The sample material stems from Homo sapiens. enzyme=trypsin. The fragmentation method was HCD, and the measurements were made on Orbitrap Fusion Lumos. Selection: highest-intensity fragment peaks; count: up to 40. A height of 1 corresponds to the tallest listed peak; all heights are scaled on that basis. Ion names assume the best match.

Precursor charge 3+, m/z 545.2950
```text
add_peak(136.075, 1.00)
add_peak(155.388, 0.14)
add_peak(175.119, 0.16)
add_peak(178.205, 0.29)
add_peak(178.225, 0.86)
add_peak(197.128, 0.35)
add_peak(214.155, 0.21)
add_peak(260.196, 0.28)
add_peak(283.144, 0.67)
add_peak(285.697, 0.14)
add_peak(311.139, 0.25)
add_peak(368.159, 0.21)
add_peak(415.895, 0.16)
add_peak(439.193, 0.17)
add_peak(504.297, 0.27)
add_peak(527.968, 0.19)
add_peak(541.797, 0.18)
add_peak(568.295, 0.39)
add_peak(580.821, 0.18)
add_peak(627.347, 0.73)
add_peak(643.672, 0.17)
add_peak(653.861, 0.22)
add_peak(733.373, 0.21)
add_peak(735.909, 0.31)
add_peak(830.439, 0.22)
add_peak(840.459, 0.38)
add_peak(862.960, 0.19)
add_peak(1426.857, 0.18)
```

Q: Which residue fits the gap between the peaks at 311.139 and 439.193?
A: Gap of 128.054 observed, consistent with residue mass 128.059 for glutamine (Q).

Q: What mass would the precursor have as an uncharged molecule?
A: 1632.863 Da, from (m/z − 1.00728) × 3.

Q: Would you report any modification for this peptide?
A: Yes (a diglycine remnant of ubiquitin on K5).

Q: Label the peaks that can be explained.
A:
y2 260.196
y5 627.347
y7 840.459
y8^2 541.797
y11^2 735.909
b2 311.139
b3 439.193
y10-NH3^2 653.861
a2 283.144
int TEH 368.159
imm. Y 136.075

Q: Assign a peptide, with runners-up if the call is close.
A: YFQLK(+114.04)NVTEHLK
Reliability: secure

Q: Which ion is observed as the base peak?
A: At m/z 136.075 the ion is imm. Y, which denotes the immonium ion of tyrosine.

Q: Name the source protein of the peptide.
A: Zinc finger MYM-type protein 4 (ZMYM4, Q5VZL5), residues 1390 to 1401.

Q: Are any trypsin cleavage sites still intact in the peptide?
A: Zero.

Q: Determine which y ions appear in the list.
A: y2, y5, y7, y8 and y11.